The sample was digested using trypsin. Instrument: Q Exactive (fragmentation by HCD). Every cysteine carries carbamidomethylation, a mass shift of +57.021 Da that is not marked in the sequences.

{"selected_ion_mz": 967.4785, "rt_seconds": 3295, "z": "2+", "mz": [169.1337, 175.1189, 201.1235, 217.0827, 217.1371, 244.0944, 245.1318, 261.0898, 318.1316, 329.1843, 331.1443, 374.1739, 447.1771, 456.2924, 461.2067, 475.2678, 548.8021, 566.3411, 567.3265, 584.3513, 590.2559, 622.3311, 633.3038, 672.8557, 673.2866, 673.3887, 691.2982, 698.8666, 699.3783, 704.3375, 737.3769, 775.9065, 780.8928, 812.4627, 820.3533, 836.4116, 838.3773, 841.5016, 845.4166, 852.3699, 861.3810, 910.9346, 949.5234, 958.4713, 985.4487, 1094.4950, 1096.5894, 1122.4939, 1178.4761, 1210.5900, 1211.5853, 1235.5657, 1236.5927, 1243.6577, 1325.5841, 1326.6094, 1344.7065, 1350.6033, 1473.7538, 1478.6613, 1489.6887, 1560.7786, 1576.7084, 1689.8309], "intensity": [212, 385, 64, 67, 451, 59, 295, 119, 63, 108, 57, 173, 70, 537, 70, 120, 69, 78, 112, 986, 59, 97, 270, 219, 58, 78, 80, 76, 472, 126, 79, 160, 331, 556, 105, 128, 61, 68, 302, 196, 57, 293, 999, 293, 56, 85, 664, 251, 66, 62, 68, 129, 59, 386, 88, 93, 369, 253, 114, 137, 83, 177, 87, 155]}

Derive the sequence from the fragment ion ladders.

Precursor m/z = 967.4785, charge = 2+, neutral mass = 1932.942 Da.

We read the y series from the C-terminus, starting from water plus a proton (19.018):
y1 175.1189: +156.1011 = R
y ion 456.2924: +281.1735 = an unresolved gap
y ion 584.3513: +128.0589 = Q
y ion 699.3783: +115.0270 = D
y ion 812.4627: +113.0844 = L/I
y ion 949.5234: +137.0607 = H
y ion 1096.5894: +147.0660 = F
y ion 1243.6577: +147.0683 = F
y ion 1344.7065: +101.0488 = T
y ion 1473.7538: +129.0473 = E
y ion 1560.7786: +87.0248 = S
y ion 1689.8309: +129.0523 = E
How far from the last y ion to MH+? 244.12 = a gap that could be F + P, or L/I + M

b series (read from the N-terminus; start 1.007, a proton):
b2 245.1318: +244.1245 = a gap that could be F + P, or L/I + M
b3 374.1739: +129.0421 = E
b4 461.2067: +87.0328 = S
b6 691.2982: +230.0915 = a gap that could be E + T, or M + V
b ion 1122.4939: +431.1957 = an unresolved gap
b ion 1235.5657: +113.0718 = L/I
b ion 1350.6033: +115.0376 = D
b ion 1478.6613: +128.0580 = Q

Result: [244.1245]ESETFFHLDQ[281.1735]R, incomplete where a mass is shown. L = Leu or Ile.

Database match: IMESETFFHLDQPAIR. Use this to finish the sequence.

The gap of 244.1245 is IM, calculated 244.125.
The gap of 281.1735 is PAI, calculated 281.174.
The peptide's calculated mass is 1932.940 Da.

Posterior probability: 99%
Fragment ions: 175.1189 is y1 | 456.2924 is y4 | 584.3513 is y5 | 699.3783 is y6 | 812.4627 is y7 | 949.5234 is y8 | 475.2678 is y8^2 | 1096.5894 is y9 | 548.8021 is y9^2 | 1243.6577 is y10 | 622.3311 is y10^2 | 1344.7065 is y11 | 672.8557 is y11^2 | 1473.7538 is y12 | 737.3769 is y12^2 | 1560.7786 is y13 | 780.8928 is y13^2 | 1689.8309 is y14 | 845.4166 is y14^2 | 910.9346 is y15^2 | 245.1318 is b2 | 374.1739 is b3 | 461.2067 is b4 | 691.2982 is b6 | 1122.4939 is b9 | 1235.5657 is b10 | 1350.6033 is b11 | 1478.6613 is b12 | 567.3265 is y5-NH3 | 836.4116 is y14-H2O^2 | 673.2866 is b6-H2O | 820.3533 is b7-H2O | 217.1371 is a2 | 1094.4950 is a9 | 958.4713 is p-H2O^2 | 217.0827 is int. ES | 244.0944 is int. DQ | 261.0898 is int. ME | 318.1316 is int. SET